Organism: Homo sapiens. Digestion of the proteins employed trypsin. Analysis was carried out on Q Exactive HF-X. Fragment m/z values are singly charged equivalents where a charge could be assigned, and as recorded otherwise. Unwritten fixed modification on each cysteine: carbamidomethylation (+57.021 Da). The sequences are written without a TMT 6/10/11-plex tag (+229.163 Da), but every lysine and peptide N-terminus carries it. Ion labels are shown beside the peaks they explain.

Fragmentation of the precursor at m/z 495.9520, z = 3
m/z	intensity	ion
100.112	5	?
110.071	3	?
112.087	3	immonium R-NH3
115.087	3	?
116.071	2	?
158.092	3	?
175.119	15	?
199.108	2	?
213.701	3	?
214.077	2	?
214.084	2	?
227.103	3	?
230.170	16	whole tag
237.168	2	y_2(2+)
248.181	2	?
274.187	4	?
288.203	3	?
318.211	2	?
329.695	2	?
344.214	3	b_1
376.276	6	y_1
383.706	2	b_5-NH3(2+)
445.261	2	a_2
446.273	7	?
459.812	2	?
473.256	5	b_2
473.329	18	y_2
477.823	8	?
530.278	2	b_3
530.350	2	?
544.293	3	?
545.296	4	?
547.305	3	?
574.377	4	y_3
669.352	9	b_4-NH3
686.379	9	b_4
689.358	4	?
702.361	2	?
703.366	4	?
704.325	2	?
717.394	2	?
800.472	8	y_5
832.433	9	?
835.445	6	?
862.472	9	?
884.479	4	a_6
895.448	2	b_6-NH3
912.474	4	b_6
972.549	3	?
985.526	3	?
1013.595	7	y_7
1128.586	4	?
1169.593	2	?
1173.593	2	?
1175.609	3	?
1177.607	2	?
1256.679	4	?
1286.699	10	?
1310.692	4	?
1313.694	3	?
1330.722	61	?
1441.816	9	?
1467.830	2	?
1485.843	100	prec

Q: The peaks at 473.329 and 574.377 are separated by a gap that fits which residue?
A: The distance between the peaks is 101.048, which fits the residue mass of threonine (T), 101.048.

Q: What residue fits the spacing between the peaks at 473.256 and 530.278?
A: Gap of 57.022 observed, consistent with residue mass 57.021 for glycine (G).

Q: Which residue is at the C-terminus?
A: Residue: lysine (K).

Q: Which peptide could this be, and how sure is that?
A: NEGRPETPK
Probability correct: 99%
Alternative assignments: nothing close

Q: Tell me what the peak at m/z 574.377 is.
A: The identity of the m/z 574.377 peak is y_3: the last 3 residues (TPK), charge 1+.